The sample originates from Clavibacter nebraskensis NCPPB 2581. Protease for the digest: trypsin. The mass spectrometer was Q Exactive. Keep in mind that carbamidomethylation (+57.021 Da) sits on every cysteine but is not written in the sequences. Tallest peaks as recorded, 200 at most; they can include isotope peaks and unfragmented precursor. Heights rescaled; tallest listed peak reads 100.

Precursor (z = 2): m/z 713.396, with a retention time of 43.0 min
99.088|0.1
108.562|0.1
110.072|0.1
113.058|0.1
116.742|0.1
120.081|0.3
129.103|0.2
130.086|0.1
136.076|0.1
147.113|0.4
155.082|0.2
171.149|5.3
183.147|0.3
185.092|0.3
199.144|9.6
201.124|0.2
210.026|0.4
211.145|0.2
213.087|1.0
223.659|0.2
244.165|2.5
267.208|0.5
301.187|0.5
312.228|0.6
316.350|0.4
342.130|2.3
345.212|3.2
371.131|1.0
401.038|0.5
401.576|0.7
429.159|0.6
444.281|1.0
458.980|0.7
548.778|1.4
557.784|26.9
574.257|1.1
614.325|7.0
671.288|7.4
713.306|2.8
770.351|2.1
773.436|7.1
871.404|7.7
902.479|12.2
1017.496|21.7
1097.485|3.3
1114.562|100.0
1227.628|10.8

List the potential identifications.
VVLPDESELVTPK
Confidence in the match: 99%

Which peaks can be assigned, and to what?
y1-H2O at 129.103, y1-NH3 at 130.086, y1 at 147.113, a2 at 171.149, int(LP-CO) at 183.147, int(PD-CO) at 185.092, b2 at 199.144, int(VT) at 201.124, int(LP) at 211.145, int(PD) at 213.087, y2 at 244.165, b3 at 312.228, int(PDE) at 342.130, y3 at 345.212, int(PDES) at 429.159, y4 at 444.281, y10-H2O++ at 548.778, y10++ at 557.784, y11++ at 614.325, int(PDESEL) at 671.288, y7 at 773.436, y8 at 902.479, y9 at 1017.496, y10 at 1114.562

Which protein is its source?
Penicillin-binding protein (pbpC, A0AAI8ZH46), residues 576 to 588.

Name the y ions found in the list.
y1, y2, y3, y4, y7, y8, y9, y10 and y11.

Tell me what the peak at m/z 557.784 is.
That peak, m/z 557.784, is y10++: the last 10 residues (PDESELVTPK), charge 2+.

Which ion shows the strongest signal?
m/z 1114.562 is labelled y10, which refers to the last 10 residues (PDESELVTPK), charge 1+.